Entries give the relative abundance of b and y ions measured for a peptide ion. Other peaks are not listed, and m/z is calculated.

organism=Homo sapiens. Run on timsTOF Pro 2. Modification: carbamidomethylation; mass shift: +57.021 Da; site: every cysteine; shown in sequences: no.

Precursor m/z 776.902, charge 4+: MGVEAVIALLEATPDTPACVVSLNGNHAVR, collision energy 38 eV
- 345.22, 43.0% y(3)
- 482.28, 45.6% y(4)
- 533.79, 100.0% y(10) 2+
- 587.29, 40.4% b(6)
- 653.35, 21.1% y(6)
- 700.37, 19.3% b(7)
- 747.39, 76.3% y(14) 2+
- 767.39, 30.7% y(7)
- 771.41, 21.9% b(8)
- 797.91, 23.7% y(15) 2+
- 880.47, 30.7% y(8)
- 903.95, 23.7% y(17) 2+
- 954.47, 13.2% y(18) 2+
- 967.51, 9.6% y(9)
- 1066.58, 46.5% y(10)
- 1165.64, 26.3% y(11)
- 1197.65, 21.9% b(12)
- 1493.76, 8.8% y(14)

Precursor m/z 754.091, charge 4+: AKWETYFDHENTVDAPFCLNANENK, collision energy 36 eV
- 261.16, 57.3% y(2)
- 386.22, 24.4% b(3)
- 390.20, 12.2% y(3)
- 401.71, 26.8% y(7) 2+
- 504.24, 30.5% y(4)
- 575.28, 100.0% y(5)
- 603.78, 15.9% y(10) 2+
- 616.31, 37.8% b(5)
- 689.32, 87.8% y(6)
- 711.31, 29.3% b(11) 2+
- 761.83, 26.8% b(12) 2+
- 779.37, 13.4% b(6)
- 802.41, 31.7% y(7)
- 868.88, 82.9% b(14) 2+
- 904.40, 98.8% b(15) 2+
- 918.42, 61.0% y(16) 2+
- 926.44, 50.0% b(7)
- 952.93, 28.1% b(16) 2+
- 962.44, 47.6% y(8)
- 1026.46, 29.3% b(17) 2+
- 1041.47, 25.6% b(8)
- 1044.46, 37.8% y(18) 2+
- 1109.50, 17.1% y(9)
- 1178.53, 15.9% b(9)
- 1206.56, 84.1% y(10)

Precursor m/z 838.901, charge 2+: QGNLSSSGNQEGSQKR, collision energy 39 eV
- 300.13, 25.9% b(3)
- 303.21, 30.3% y(2)
- 413.21, 100.0% b(4)
- 500.25, 23.2% b(5)
- 518.30, 18.8% y(4)
- 575.33, 33.0% y(5)
- 587.28, 29.5% b(6)
- 704.37, 27.7% y(6)
- 832.43, 42.8% y(7)
- 946.47, 8.9% y(8)
- 1003.49, 40.2% y(9)
- 1090.52, 29.5% y(10)
- 1102.48, 20.5% b(11)
- 1159.50, 14.3% b(12)
- 1177.56, 23.2% y(11)
- 1246.53, 17.9% b(13)
- 1264.59, 25.0% y(12)
- 1377.67, 8.9% y(13)
- 1502.68, 26.8% b(15)

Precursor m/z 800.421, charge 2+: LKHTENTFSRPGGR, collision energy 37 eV
- 386.21, 100.0% y(4)
- 542.32, 53.4% y(5)
- 609.34, 9.7% b(5)
- 776.42, 35.0% y(7)
- 971.49, 9.7% b(8)
- 991.51, 35.0% y(9)
- 1120.55, 12.6% y(10)
- 1214.63, 44.7% b(10)

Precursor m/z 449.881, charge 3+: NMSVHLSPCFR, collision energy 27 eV
- 246.09, 8.8% b(2)
- 290.14, 15.7% y(4) 2+
- 322.19, 33.8% y(2)
- 333.66, 13.1% y(5) 2+
- 390.20, 8.0% y(6) 2+
- 458.73, 23.5% y(7) 2+
- 482.22, 34.7% y(3)
- 508.26, 5.0% y(8) 2+
- 551.78, 14.2% y(9) 2+
- 569.25, 8.4% b(5)
- 579.27, 100.0% y(4)
- 587.26, 13.6% b(10) 2+
- 617.30, 13.8% y(10) 2+
- 666.30, 73.0% y(5)
- 779.39, 25.0% y(6)
- 916.45, 5.0% y(7)
- 1015.51, 4.7% y(8)

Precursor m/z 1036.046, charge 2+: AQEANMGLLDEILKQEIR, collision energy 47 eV
- 400.18, 45.9% b(4)
- 417.25, 59.0% y(3)
- 514.23, 37.7% b(5)
- 545.30, 44.3% y(4)
- 645.27, 59.0% b(6)
- 673.40, 16.4% y(5)
- 786.48, 96.7% y(6)
- 815.37, 88.5% b(8)
- 899.57, 100.0% y(7)
- 1028.61, 22.9% y(8)
- 1043.48, 19.7% b(10)
- 1143.64, 34.4% y(9)
- 1256.72, 57.4% y(10)
- 1285.61, 16.4% b(12)
- 1426.83, 21.3% y(12)
- 1654.85, 16.4% b(15)

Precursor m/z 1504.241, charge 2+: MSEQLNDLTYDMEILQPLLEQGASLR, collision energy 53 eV
- 375.24, 100.0% y(3)
- 631.35, 25.0% y(6)
- 760.39, 85.0% y(7)
- 1083.62, 50.0% y(10)
- 1195.53, 60.0% b(10)
- 1211.67, 65.0% y(11)
- 1310.56, 25.0% b(11)
- 1566.89, 30.0% y(14)
- 1570.64, 97.5% b(13)
- 1683.72, 27.5% b(14)

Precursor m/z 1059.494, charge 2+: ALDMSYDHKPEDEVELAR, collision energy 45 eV
- 681.29, 63.8% b(6)
- 716.39, 13.7% y(6)
- 796.32, 17.5% b(7)
- 1057.52, 78.8% y(9)
- 1061.47, 100.0% b(9)
- 1185.61, 13.7% y(10)
- 1402.59, 43.8% b(12)
- 1600.76, 35.0% y(13)